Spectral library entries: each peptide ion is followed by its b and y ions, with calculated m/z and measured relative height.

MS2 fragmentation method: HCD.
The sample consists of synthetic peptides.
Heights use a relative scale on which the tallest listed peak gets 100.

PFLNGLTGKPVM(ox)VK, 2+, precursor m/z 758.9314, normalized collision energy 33
245.128; 100% b2
589.338; 41% y5
358.213; 24% b3
1045.607; 21% y10
147.113; 18% y1
875.502; 18% y8
246.181; 17% y2
774.454; 12% y7
523.307; 8% y10^2+
393.217; 8% y3
988.586; 6% y9
580.329; 4% y11^2+
717.433; 4% y6

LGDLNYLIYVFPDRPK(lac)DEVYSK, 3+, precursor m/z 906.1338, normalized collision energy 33
286.140; 100% b3
907.952; 67% y14^2+
1405.696; 56% y11
964.494; 55% y15^2+
147.113; 54% y1
234.145; 53% y2
397.208; 47% y3
1021.036; 42% y16^2+
1552.764; 35% y12
776.886; 32% y12^2+
826.420; 23% y13^2+
1102.567; 21% y17^2+
703.352; 19% y11^2+
171.113; 18% b2
625.319; 16% y5
1193.616; 16% y9
676.330; 16% b6
1814.896; 13% y14
496.277; 12% y4
1159.589; 11% y18^2+
1037.515; 11% y8
1651.833; 9% y13
399.224; 9% b4
789.414; 9% b7
1160.597; 9% b19^2+
513.267; 5% b5
1927.980; 5% y15
597.312; 5% y9^2+
199.108; 5% y3^2+

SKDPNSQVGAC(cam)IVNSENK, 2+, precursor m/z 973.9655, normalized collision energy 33
1091.515; 100% y10
261.156; 66% y2
591.273; 64% y5
331.161; 48% b3
1190.583; 40% y11
477.230; 39% y4
690.342; 37% y6
808.888; 24% y15^2+
216.134; 23% b2
963.456; 22% y8
147.113; 19% y1
803.426; 18% y7
1405.674; 17% y13
1616.770; 17% y15
856.416; 16% b8
757.348; 16% b7
1257.589; 14% b12
542.257; 12% b5
629.289; 9% b6
629.298; 9% b12^2+

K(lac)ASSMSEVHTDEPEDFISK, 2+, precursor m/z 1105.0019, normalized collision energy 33
494.297; 100% y4
347.229; 82% y3
234.145; 50% y2
359.193; 24% b3
147.113; 16% y1

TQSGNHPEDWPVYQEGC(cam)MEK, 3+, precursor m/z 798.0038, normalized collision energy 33
1044.412; 100% y8
1152.470; 62% b10
753.291; 48% y6
625.265; 48% b11^2+
625.269; 48% b6
624.248; 47% y5
966.391; 41% b9
1240.534; 34% y10
230.114; 30% b2
881.349; 29% y7
1143.481; 28% y9
1348.592; 15% b12
407.196; 12% y3
567.227; 11% y4
276.155; 11% y2
620.770; 10% y10^2+
1081.949; 10% y18^2+
147.113; 9% y1
576.739; 8% b10^2+
1767.735; 6% y14
522.710; 5% y8^2+
1768.756; 4% b15
851.364; 4% b8
1426.613; 4% y11
483.699; 3% b9^2+
1511.655; 3% b13
1249.523; 3% b11
722.322; 3% b7
884.371; 2% y14^2+

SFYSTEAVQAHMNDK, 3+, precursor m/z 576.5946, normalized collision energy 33
235.108; 100% b2
942.446; 95% y8
147.113; 95% y1
843.378; 91% y7
1013.457; 87% b9
1013.483; 87% y9
715.319; 81% y6
644.282; 57% y5
665.806; 51% y12^2+
622.290; 40% y11^2+
1142.526; 32% y10
507.223; 30% y4
376.183; 26% y3
1243.574; 23% y11
747.338; 22% y13^2+
471.727; 22% y8^2+
262.140; 22% y2
398.171; 10% b3

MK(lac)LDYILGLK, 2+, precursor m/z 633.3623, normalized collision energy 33
934.561; 100% y8
332.164; 52% b2
821.477; 44% y7
430.302; 33% y4
317.218; 32% y3
147.113; 21% y1
706.450; 20% y6
1134.677; 18% y9
445.248; 10% b3
543.386; 10% y5
567.842; 9% y9^2+
260.197; 7% y2
560.275; 5% b4
836.422; 3% b6
723.338; 3% b5